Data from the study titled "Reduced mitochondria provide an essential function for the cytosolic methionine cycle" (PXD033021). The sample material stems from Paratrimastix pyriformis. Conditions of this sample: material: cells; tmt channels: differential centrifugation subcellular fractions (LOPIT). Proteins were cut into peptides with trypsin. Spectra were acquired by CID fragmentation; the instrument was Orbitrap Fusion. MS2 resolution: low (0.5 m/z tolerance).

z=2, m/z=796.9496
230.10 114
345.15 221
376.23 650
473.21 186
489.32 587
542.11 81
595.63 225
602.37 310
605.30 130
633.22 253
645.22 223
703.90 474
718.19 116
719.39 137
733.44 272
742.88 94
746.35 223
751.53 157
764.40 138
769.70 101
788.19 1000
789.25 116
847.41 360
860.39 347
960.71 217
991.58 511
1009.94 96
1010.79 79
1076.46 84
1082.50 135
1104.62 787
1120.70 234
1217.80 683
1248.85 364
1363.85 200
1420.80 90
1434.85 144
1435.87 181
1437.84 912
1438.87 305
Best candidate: (+229.16)-DQC(+57.02)LNMIIK(+229.16) [secure, 99%]
Modified residues: a TMT 6/10/11-plex tag on the N-terminus, carbamidomethylation on C3 and a TMT 6/10/11-plex tag on K9
Formula: C63[13C]8H123N15[15N]2O19S2
Calculated monoisotopic mass: 1591.8832 Da
Matched intensity: 58%
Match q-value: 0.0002
Source protein: DNA-directed RNA polymerase III subunit RPC6 (PAPYR_2943, A0ABQ8UQY9)
Location: 168-176
Species: Paratrimastix pyriformis
Measured neutral mass: 1591.885 Da
Order not shown by the fragments: none
Fragment annotation: 345.15 = b1, 376.23 = y1, 473.21 = b2, 489.32 = y2, 602.37 = y3, 605.30 = a3, 633.22 = b3, 733.44 = y4, 746.35 = b4, 788.19 = prec-H2O++, 847.41 = y5, 860.39 = b5, 960.71 = y6, 991.58 = b6, 1104.62 = b7, 1120.70 = y7, 1248.85 = y8